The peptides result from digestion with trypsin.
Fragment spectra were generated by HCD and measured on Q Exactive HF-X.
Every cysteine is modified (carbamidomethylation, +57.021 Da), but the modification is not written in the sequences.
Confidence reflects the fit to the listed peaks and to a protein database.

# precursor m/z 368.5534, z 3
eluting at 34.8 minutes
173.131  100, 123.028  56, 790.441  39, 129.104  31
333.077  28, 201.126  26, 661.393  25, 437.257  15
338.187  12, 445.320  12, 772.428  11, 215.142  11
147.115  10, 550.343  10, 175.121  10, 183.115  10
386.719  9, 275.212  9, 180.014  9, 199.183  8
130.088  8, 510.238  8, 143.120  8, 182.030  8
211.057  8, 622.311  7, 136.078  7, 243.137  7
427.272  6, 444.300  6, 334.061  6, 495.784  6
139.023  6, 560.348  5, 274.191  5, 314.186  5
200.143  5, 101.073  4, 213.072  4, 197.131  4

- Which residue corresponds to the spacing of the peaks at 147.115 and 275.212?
  Between the peaks lies a gap of 128.097, matching lysine (K), for which the residue mass is 128.095.

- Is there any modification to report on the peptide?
  No modification to report.

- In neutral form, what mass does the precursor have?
  Using (m/z − 1.00728) × 3, the mass is 1102.638 Da.

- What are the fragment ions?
  147.115 y1 +K
275.212 y2 +K
445.320 y4 +GL
560.348 y5 +D
661.393 y6 +T
790.441 y7 +E
495.784 y9^2 +SI
201.126 b2 +IS
129.104 y1-H2O
130.088 y1-NH3
772.428 y7-H2O
386.719 y7-H2O^2
183.115 b2-H2O
173.131 a2
215.142 internal IE-CO
243.137 internal IE

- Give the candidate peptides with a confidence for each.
  ISIETDGLKK, probability 0.99
Probably co-isolated: KGQIQIYVR (3+, m/z 368.89): y1 175.121, y2 274.191, b3 314.186, b4 427.272, y3 437.257, y4 550.343